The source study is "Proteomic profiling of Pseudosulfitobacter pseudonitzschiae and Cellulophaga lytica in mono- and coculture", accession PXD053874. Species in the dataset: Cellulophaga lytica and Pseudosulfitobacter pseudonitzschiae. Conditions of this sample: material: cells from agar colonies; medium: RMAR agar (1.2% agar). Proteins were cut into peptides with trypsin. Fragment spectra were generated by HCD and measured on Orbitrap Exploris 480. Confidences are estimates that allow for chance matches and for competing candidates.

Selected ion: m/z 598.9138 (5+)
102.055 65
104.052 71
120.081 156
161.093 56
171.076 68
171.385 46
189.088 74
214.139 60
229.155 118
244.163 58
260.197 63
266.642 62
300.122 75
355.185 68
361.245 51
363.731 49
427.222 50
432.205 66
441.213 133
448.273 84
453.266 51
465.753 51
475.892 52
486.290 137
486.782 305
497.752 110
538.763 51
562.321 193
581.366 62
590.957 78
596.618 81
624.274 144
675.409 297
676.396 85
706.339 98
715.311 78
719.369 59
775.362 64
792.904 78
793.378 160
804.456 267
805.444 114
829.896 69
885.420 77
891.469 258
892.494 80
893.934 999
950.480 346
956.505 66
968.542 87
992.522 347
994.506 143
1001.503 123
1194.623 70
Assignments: 260.197 is y2 +LK, 361.245 is y3 +T, 448.273 is y4 +S, 562.321 is y5 +N, 675.409 is y6 +I, 804.456 is y7 +E, 891.469 is y8 +S, 992.522 is y9 +T, 624.274 is b6, 441.213 is b9(2+) +LGS, 994.506 is b10 +I, 497.752 is b10(2+), 1194.623 is b12 +SI, 719.369 is b14(2+) +KD, 792.904 is b15(2+) +F, 893.934 is b17(2+) +SD, 950.480 is b18(2+) +L, 432.205 is b9-H2O(2+), 885.420 is b17-NH3(2+), 161.093 is internal-TS-CO, 171.076 is internal-TS-H2O, 189.088 is internal-TS, 102.055 is imm(E), 120.081 is imm(F)
Assignment: KHGGEDLGSISIKDFSDLVTSEINSTLK (very high, 99%)
Modifications: none | Calculated mass: 2989.5244 Da | Precursor mass error: +2.7 ppm | Bonds covered: 16 of 27 | Source protein: Threonine--tRNA ligase (thrS, F0RHF8) | Position in protein: 618-645 | Taxon: Cellulophaga lytica | Observed mass: 2989.533 Da